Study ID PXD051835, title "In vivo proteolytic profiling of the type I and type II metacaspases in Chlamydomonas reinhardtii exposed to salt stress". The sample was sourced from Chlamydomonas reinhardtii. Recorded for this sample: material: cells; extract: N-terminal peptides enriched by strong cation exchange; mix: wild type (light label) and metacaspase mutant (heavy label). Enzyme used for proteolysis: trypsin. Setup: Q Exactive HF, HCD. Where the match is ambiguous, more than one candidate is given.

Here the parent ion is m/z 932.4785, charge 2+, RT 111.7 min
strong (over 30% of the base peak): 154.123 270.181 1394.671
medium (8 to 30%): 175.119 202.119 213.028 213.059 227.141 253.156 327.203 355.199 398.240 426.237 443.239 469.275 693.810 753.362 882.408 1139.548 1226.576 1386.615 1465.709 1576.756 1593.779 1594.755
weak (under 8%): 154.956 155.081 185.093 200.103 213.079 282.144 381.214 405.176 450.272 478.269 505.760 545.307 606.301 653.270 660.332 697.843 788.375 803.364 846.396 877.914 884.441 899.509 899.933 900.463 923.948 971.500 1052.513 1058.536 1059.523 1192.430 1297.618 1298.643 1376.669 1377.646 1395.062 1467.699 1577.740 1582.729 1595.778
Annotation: 1394.671 -> y13, 1465.709 -> y14, 1593.779 -> y15, 175.119 -> y1, 1226.576 -> y11, 443.239 -> y4, 1139.548 -> y10, 753.362 -> y6, 1576.756 -> y15-NH3, 882.408 -> y7, 1052.513 -> y9, 1377.646 -> y13-NH3, 1297.618 -> y12, 697.843 -> y13++, 1376.669 -> y13-H2O, 923.948 -> prec-NH3++, 606.301 -> y5, 788.375 -> y15-H2O++
Top candidate: AAKQAPASSGIEFYGPNR (0.99)
Elemental formula: C82H126N24O26
Precursor error: +8.0 ppm
Cleavages seen: 12 of 17
From protein: Chlorophyll a-b binding protein, chloroplastic (LhcII-1.3, Q93WL4)
Observed mass: 1862.942 Da
Cleavage: one end was not made by the enzyme